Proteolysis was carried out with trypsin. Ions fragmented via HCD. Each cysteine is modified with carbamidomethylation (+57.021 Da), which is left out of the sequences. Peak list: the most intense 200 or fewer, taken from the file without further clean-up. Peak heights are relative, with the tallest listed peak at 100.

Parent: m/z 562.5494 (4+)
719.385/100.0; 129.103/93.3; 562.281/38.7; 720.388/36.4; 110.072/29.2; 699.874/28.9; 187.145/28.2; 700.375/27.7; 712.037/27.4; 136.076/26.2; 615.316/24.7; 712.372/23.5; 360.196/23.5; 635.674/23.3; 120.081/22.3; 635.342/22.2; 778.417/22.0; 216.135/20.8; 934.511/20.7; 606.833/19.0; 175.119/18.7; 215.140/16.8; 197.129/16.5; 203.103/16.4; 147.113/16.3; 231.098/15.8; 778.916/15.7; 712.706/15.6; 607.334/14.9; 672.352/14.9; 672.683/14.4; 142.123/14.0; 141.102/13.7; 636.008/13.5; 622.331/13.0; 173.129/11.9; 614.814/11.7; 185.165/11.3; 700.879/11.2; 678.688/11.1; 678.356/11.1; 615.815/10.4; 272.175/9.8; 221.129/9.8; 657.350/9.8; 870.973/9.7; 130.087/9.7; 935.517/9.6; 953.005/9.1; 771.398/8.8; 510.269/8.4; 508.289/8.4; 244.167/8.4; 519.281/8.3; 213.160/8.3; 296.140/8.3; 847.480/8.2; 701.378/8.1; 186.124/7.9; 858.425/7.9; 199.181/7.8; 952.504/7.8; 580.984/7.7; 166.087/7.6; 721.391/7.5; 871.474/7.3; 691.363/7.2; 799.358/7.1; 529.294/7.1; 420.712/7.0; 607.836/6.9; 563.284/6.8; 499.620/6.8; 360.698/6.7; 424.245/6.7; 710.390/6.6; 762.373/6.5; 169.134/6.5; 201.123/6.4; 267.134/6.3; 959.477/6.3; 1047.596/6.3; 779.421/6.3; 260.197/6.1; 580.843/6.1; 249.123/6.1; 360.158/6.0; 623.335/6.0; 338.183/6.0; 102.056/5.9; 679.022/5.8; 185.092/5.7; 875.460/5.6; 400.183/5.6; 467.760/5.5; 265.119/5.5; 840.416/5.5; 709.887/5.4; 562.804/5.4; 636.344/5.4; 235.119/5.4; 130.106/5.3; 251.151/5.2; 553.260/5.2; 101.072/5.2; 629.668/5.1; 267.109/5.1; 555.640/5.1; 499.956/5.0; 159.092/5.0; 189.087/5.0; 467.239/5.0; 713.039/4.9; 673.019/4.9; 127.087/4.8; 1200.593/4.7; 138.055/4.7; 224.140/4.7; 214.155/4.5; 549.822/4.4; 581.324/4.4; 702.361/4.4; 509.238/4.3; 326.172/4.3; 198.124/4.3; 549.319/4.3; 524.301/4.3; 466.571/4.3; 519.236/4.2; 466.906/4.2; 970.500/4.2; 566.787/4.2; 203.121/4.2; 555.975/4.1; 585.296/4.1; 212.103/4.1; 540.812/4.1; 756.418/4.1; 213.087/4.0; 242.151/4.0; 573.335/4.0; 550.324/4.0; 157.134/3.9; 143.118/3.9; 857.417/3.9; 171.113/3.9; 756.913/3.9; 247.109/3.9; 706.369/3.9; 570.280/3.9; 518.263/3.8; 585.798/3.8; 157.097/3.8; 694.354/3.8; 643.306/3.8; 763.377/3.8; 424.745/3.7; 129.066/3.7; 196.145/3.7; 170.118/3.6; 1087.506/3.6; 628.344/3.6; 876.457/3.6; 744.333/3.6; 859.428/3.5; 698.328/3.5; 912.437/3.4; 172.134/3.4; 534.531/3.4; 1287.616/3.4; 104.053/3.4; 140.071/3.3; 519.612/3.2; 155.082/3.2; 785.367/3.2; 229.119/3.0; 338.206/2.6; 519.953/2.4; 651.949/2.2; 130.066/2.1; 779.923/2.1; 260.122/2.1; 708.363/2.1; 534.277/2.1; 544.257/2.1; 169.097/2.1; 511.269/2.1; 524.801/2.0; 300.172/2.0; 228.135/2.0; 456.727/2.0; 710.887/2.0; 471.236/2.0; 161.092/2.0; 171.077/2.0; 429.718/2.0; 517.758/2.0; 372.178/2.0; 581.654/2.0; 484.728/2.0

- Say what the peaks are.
  175.12: y1+ +R; 338.18: y2+ +Y; 508.29: y4+ +GI; 622.33: y5+ +N; 719.39: y6+ +P; 360.20: y6++; 847.48: y7+ +K; 424.25: y7++; 934.51: y8+ +S; 467.76: y8++; 1047.60: y9+ +L; 524.30: y9++; 580.84: y10++ +L; 709.89: y12++ +EE; 778.42: y13++ +H; 519.28: y13+++; 870.97: y15++ +GK; 580.98: y15+++; 952.50: y16++ +Y; 635.34: y16+++; 678.36: y17+++ +E; 712.04: y18+++ +T; 534.28: y18++++; 215.14: b2+ +IT; 1087.51: b9+; 544.26: b9++; 1200.59: b10+ +L; 510.27: b13+++ +LSK; 702.36: y6-NH3+; 197.13: b2-H2O+; 326.17: b3-H2O+; 187.15: a2+; 143.12: internal GI-CO; 171.11: internal GI; 173.13: internal LS-CO; 186.12: internal GK; 198.12: internal SK-H2O; 201.12: internal LS; 203.10: internal TE-CO; 212.10: internal PN; 213.09: internal TE-H2O; 216.14: internal SK; 231.10: internal TE; 267.11: internal HE; 372.18: internal EEL; 509.24: internal HEEL; 102.06: E immonium; 110.07: H immonium; 136.08: Y immonium; 360.70: y6++ 13C; 424.75: y7++ 13C; 519.61: y13+++ 13C; 524.80: y9++ 13C; 534.53: y18++++ 13C; 581.32: y15+++ 13C; 581.65: y15+++ 13C2; 623.34: y5+ 13C; 635.67: y16+++ 13C; 636.01: y16+++ 13C2; 636.34: y16+++ 13C3; 678.69: y17+++ 13C; 679.02: y17+++ 13C2; 710.39: y12++ 13C; 710.89: y12++ 13C2; 712.37: y18+++ 13C; 712.71: y18+++ 13C2; 713.04: y18+++ 13C3; 720.39: y6+ 13C; 721.39: y6+ 13C2; 778.92: y13++ 13C; 779.42: y13++ 13C2; 779.92: y13++ 13C3; 871.47: y15++ 13C; 935.52: y8+ 13C; 953.01: y16++ 13C

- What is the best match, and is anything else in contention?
  * ITEYGKHEELLSKPNGIYR	99%